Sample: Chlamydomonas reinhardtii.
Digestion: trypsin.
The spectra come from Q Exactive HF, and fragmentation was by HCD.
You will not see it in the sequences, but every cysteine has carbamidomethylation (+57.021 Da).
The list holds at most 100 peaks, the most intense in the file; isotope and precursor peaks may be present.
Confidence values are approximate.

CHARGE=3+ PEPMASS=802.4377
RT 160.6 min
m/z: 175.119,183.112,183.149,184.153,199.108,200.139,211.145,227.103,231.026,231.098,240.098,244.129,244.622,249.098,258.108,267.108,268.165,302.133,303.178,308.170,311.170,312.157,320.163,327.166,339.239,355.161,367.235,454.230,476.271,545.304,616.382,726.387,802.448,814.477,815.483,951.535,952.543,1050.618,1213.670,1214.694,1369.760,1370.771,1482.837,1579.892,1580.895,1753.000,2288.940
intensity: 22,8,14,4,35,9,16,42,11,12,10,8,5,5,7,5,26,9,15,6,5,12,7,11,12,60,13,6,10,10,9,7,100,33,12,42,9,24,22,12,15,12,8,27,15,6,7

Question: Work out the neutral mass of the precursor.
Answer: 2404.291 Da, calculated as (m/z − 1.00728) × 3.

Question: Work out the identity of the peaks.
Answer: 175.119 [y1 +R], 303.178 [y3 +GA], 545.304 [y5 +LE], 814.477 [y8 +GLV], 951.535 [y9 +H], 476.271 [y9++], 1213.670 [y11 +YV], 1369.760 [y13 +GV], 1482.837 [y14 +L], 1579.892 [y15 +P], 227.103 [b2 +PE], 355.161 [b3 +Q], 454.230 [b4 +V], 199.108 [a2], 327.166 [a3], 183.149 [int PL-CO], 211.145 [int PL], 231.098 [int TE], 240.098 [int EQ-H2O], 258.108 [int EQ], 268.165 [int PLG], 302.133 [int TEA], 308.170 [int HGL], 320.163 [int GVY], 367.235 [int PLGV], 184.153 [int PL-CO isotope], 815.483 [y8 isotope], 952.543 [y9 isotope], 1370.771 [y13 isotope], 1580.895 [y15 isotope]

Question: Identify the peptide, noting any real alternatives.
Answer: PEQVTEAAPLGVYVHGLVLEGAR
Certainty: very strong